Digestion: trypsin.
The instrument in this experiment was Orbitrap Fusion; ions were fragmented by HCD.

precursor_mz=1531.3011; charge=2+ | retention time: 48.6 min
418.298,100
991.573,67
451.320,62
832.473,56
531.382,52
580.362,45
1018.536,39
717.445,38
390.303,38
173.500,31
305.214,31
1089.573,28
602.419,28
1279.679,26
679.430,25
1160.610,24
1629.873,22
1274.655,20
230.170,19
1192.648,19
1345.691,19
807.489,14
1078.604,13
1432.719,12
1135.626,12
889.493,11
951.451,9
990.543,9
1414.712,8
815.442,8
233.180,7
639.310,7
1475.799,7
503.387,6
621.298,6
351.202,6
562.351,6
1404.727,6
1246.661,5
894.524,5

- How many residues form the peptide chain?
  26 residues.

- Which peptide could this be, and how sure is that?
  [TMTpro]-IIADDGEAANASPGPVSGGSPSQVEK[TMTpro] - confident, 99%

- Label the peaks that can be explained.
  451.320 (y1) | 580.362 (y2) | 679.430 (y3) | 807.489 (y4) | 894.524 (y5) | 991.573 (y6) | 1078.604 (y7) | 1135.626 (y8) | 1192.648 (y9) | 1279.679 (y10) | 1475.799 (y12) | 1629.873 (y14) | 815.442 (y14^2) | 418.298 (b1) | 531.382 (b2) | 602.419 (b3) | 717.445 (b4) | 832.473 (b5) | 889.493 (b6) | 1018.536 (b7) | 1089.573 (b8) | 1160.610 (b9) | 1274.655 (b10) | 1345.691 (b11) | 1432.719 (b12) | 562.351 (y2-18) | 1414.712 (b12-18) | 390.303 (a1) | 503.387 (a2) | 990.543 (a7) | 1246.661 (a10) | 1404.727 (a12) | 351.202 (int(PGPV)) | 305.214 (cleaved tag)

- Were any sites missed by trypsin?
  None were missed.

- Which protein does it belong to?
  A-kinase anchor protein SPHKAP (Sphkap, P0C6C0), residues 1304 to 1329.